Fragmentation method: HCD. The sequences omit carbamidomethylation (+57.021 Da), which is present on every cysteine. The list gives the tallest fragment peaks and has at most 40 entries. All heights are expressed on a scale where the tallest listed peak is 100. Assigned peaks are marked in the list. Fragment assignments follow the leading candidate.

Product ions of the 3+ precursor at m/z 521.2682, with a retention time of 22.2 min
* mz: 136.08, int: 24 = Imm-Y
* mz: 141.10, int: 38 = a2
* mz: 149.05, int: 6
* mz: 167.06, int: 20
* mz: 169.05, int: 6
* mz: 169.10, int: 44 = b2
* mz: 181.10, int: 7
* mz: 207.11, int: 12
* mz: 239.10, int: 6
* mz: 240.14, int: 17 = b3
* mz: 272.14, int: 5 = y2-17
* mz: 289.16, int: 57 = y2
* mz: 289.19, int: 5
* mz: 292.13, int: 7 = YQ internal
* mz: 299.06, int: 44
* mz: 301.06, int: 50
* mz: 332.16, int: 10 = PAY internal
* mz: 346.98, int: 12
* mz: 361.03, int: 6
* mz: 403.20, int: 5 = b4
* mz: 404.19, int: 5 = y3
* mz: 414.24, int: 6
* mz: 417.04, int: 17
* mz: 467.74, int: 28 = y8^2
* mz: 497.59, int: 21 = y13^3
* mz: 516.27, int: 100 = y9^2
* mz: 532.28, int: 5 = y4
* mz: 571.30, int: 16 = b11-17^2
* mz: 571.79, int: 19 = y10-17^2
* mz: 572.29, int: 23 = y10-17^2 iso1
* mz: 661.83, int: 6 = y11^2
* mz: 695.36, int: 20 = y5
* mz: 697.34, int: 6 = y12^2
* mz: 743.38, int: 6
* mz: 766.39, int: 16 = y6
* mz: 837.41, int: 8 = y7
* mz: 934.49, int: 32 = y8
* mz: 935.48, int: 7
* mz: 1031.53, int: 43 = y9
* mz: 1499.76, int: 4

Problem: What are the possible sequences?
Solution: {"APAYQPPAAYKDNR": "99%"}